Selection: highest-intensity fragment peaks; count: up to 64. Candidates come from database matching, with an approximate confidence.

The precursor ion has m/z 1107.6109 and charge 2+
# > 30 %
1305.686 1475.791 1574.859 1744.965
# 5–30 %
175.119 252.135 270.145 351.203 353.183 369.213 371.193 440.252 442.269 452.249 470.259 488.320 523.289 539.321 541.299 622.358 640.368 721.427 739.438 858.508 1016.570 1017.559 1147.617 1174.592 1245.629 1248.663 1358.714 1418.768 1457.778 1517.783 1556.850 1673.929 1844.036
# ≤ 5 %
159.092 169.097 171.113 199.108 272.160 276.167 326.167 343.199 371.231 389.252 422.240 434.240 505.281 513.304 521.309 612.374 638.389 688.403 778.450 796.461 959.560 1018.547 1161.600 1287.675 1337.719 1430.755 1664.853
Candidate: TPATVAVVGLGTMGTGIAEVLTR
Match confidence: firm, 99%
Alternative assignments: n/a
Modified residues: none; Calculated mass: 2213.2090 Da; Precursor mass error: -0.8 ppm; Share of listed intensity explained: 88%; Bonds covered: 19 of 22; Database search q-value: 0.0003; Observed mass: 2213.207 Da; Residues whose order the peaks leave open: T1-P2, G16-I17, A18-E19
Peak annotations:
y15+ 1475.791
y16+ 1574.859
y13+ 1305.686
y18+ 1744.965
y17+ 1673.929
b6+ 541.299
b7+ 640.368
y14+ 1418.768
b6-H2O+ 523.289
y12+ 1248.663
b7-H2O+ 622.358
b5-H2O+ 452.249
y10+ 1016.570
b4-H2O+ 353.183
y11+ 1147.617
b3-H2O+ 252.135
b3+ 270.145
int. PATVAV 539.321
int. PATVA 440.252
b4+ 371.193
b5+ 470.259
y19+ 1844.036
y8+ 858.508
y1+ 175.119
b8+ 739.438
y4+ 488.320
int. PATV 369.213
a5+ 442.269
y15-H2O+ 1457.778
b8-H2O+ 721.427
y16-H2O+ 1556.850
y6+ 688.403
a7+ 612.374
b9-H2O+ 778.450
b9+ 796.461
y3+ 389.252
y13-H2O+ 1287.675
a6+ 513.304
y9+ 959.560
a2+ 171.113
b2+ 199.108
int. ATV 272.160
a4+ 343.199
int. PA 169.097
y2+ 276.167
int. TVAV 371.231

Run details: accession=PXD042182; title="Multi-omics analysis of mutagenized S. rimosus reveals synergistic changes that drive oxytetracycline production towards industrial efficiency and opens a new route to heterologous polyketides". The specimen is from Streptomyces rimosus subsp. rimosus. Conditions of this sample: material: cells. The peptides come from proteins digested with trypsin. Run on Q Exactive HF. Where isotope peaks gave a fragment's charge, it was converted to its singly charged m/z.